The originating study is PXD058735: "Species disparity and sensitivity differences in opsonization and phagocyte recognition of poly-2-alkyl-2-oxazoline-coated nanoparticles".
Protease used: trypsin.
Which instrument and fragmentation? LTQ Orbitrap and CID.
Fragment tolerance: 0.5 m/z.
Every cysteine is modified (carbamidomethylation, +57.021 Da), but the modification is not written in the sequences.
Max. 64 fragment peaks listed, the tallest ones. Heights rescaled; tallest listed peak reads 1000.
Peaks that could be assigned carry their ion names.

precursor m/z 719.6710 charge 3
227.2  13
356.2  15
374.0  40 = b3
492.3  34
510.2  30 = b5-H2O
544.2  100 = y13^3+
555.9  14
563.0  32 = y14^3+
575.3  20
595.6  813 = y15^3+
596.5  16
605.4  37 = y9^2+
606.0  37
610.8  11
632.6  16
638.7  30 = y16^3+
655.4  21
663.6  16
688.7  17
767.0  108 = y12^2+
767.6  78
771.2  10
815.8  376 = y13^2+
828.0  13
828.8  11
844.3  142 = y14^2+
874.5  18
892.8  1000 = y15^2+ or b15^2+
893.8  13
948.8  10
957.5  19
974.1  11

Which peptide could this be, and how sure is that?
EDEPGPPPEVHVWWEEPK
ID confidence: confident
Lower-ranked matches: none in contention